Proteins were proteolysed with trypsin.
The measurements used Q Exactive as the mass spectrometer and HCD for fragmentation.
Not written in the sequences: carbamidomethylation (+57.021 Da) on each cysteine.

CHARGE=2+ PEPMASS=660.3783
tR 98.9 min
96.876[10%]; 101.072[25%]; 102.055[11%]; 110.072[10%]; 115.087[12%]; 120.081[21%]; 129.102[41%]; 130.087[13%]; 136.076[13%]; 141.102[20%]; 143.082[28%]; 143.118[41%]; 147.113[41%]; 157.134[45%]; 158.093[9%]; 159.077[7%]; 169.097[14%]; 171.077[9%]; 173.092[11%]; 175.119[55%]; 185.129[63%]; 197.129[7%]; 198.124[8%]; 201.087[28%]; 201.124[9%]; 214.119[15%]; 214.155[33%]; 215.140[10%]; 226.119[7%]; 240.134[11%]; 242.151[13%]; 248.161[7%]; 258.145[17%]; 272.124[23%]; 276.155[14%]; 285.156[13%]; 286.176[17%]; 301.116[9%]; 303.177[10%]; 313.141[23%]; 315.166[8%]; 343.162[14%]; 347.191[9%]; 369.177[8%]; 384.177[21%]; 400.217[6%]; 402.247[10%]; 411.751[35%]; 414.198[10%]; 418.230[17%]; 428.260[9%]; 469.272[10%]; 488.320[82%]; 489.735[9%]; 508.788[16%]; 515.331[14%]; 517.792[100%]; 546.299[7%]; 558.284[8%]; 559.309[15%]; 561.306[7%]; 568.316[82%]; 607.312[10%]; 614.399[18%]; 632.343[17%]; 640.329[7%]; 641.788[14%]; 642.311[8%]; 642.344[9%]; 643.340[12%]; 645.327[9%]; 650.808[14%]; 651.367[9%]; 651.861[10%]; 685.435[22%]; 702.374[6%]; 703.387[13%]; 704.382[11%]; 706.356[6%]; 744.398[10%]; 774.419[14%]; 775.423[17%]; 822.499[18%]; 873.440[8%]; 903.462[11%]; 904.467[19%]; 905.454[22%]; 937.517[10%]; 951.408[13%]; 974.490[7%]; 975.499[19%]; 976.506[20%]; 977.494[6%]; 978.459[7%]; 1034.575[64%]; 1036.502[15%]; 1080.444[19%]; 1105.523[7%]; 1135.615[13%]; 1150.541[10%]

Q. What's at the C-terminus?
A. Arginine, symbol R.

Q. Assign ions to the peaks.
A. 110.072 -> immonium H; 157.134 -> a2; 158.093 -> y1-NH3; 175.119 -> y1; 185.129 -> b2; 286.176 -> b3; 402.247 -> y3; 411.751 -> y7 2+; 508.788 -> y9-H2O 2+; 515.331 -> y4; 517.792 -> y9 2+; 559.309 -> y10-H2O 2+; 568.316 -> y10 2+; 614.399 -> y5; 651.367 -> p-H2O 2+; 651.861 -> p-NH3 2+; 685.435 -> y6; 706.356 -> b7; 822.499 -> y7; 937.517 -> y8; 1034.575 -> y9; 1135.615 -> y10

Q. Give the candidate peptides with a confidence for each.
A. AITPDHAVLINR
Confidence: 0.99

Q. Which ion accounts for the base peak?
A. The ion y9 2+ gives the peak at m/z 517.792; it corresponds to the last 9 residues (PDHAVLINR), charge 2+.

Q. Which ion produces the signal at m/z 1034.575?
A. m/z 1034.575 is due to y9, that is, the last 9 residues (PDHAVLINR), charge 1+.

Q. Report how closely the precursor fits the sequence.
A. Theoretical m/z = 660.3751, thus error = +4.8 ppm.

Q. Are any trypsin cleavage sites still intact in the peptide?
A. Zero missed sites.